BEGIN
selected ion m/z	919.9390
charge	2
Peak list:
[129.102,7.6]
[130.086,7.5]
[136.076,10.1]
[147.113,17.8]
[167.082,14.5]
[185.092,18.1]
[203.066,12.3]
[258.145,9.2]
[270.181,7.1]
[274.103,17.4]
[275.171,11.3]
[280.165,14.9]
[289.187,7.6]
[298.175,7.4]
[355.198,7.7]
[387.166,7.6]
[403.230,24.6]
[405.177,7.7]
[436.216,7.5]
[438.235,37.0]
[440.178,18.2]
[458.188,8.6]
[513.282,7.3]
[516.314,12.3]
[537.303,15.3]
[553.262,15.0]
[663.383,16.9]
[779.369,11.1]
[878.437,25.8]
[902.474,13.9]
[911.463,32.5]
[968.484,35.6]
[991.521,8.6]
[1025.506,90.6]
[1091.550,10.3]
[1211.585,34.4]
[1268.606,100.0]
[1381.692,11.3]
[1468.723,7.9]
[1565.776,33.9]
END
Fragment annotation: y1 +K = 147.11, y2 +Q = 275.17, y3 +Y = 438.24, y4 +V = 537.30, y8 = 911.46, y9 +G = 968.48, y10 +G = 1025.51, y11 +W = 1211.59, y12 +G = 1268.61, y13 +I = 1381.69, y14 +S = 1468.72, y15 +P = 1565.78, b2 +SD = 203.07, b3 +A = 274.10, b5 +PS = 458.19, y1-H2O = 129.10, y1-NH3 = 130.09, y2-NH3 = 258.15, b5-H2O = 440.18, b6-H2O = 553.26, int PS-H2O = 167.08, int PS = 185.09, int PSI-H2O = 280.17, int PSI = 298.18, int PSIG = 355.20, immonium Y = 136.08
Top hit: SDAPSIGWGGPGGYVYQK
Probability: 0.99
Precursor mass error: -0.0 ppm | Bond coverage: 13 of 17 | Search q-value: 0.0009 | Neutral mass: 1837.863 Da | Stretches of unproven order: S1-D2, P11-Y14

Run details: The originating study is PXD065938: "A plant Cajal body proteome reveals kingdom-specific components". Origin (species): Nicotiana benthamiana. The protease used was trypsin. The peak lists were processed by MaxQuant, which moves fragments of known charge to their 1+ m/z.